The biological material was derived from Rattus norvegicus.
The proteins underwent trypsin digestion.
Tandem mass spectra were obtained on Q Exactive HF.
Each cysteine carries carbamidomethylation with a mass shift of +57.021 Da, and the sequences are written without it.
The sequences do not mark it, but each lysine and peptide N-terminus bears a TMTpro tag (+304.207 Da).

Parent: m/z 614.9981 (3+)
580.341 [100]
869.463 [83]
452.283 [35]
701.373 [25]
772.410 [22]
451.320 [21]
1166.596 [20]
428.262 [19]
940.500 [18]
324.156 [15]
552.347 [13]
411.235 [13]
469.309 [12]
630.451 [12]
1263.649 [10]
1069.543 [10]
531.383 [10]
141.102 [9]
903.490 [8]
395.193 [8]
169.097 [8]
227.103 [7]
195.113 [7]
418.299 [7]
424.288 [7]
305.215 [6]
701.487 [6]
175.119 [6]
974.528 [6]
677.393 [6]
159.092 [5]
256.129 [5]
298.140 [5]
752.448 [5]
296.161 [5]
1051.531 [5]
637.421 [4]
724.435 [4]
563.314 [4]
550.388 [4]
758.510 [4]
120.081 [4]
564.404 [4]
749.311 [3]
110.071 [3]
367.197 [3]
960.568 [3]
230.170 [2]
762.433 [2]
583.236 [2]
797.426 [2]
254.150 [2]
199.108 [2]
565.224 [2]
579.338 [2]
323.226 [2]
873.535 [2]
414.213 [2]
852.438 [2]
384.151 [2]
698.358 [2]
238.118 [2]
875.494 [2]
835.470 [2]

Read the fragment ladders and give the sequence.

Precursor: m/z 614.9981; charge: 3+; neutral mass: 1841.972 Da.

y ladder from the C-terminus, baseline water + proton = 19.018:
y1 175.119: +156.101 = R
y? 428.262: +253.143 = maybe P + R; order not shown
y? 701.373: +273.111 = maybe C(+57.02) + L/I, or S + W; order not shown
y? 772.410: +71.037 = A
y? 869.463: +97.053 = P
y? 940.500: +71.037 = A
y? 1069.543: +129.043 = E
y? 1166.596: +97.053 = P
y? 1263.649: +97.053 = P
From the last y ion to the intact peptide (MH+): 579.33 = maybe F + Q, after taking off the terminal +304.21; order not shown

b series (read from the N-terminus; start 1.007, a proton):
b1 452.283: +451.276 = F with the terminal +304.21
b2 580.341: +128.058 = Q
b3 677.393: +97.052 = P
b5 903.490: +226.097 = maybe E + P; order not shown
b6 974.528: +71.038 = A

These singly charged ions give only part of the sequence: FQPPEAPA(273.111 Da)(253.143 Da)R.

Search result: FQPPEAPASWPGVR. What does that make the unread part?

The gap of 273.111 is SW, calculated 273.111.
The gap of 253.143 is PGV, calculated 253.143.
Whole peptide: calculated 1841.975 Da, measured 1841.972.

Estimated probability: 0.99
Peak annotations:
175.119	y1
428.262	y4
701.373	y6
772.410	y7
869.463	y8
940.500	y9
1069.543	y10
1166.596	y11
1263.649	y12
452.283	b1
580.341	b2
677.393	b3
903.490	b5
974.528	b6
411.235	y4-NH3
852.438	y8-NH3
1051.531	y10-H2O
563.314	b2-NH3
424.288	a1
552.347	a2
875.494	a5
141.102	int(AP-CO)
169.097	int(AP)
195.113	int(PP)
199.108	int(PE-CO)
227.103	int(PE)
238.118	int(PAS-H2O)
254.150	int(PGV)
256.129	int(PAS)
298.140	int(PEA)
324.156	int(PPE)
395.193	int(PPEA)
120.081	F immonium
159.092	W immonium
305.215	intact tag
Likely interfering peptide: ILVAGDSMDSVK, charge 3, m/z 615.02; its peaks: y1 451.320, b2 531.383, y2 550.388, b3 630.451, y3 637.421, b4 701.487, y4 752.448, b5 758.510, b6 873.535, b7 960.568